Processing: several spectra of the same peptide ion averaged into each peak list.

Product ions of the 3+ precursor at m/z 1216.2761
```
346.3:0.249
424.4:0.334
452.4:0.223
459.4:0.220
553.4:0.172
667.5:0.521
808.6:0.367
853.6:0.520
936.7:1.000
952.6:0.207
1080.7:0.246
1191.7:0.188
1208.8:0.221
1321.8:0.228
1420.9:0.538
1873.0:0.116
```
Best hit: APIAVGDALPDGQLGW[Oxidation]FDENDQLQQVSVHALAAGK, probability 0.90
Chemical formula: C161H248N44O53 | Matched intensity: 66% | Backbone bonds with an ion: 10 of 34
Fragment annotation:
y4+: 346.3
y5+: 459.4
y7+: 667.5
y9+: 853.6
y10+: 952.6
y11+: 1080.7
y12+: 1208.8
y13+: 1321.8
b5+: 452.4
b9+: 808.6
y12-NH3+: 1191.7
a5+: 424.4

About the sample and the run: In terms of species, the sample is from Zea mays. Fragmentation used: HCD. MS2 resolution: low (0.5 m/z tolerance).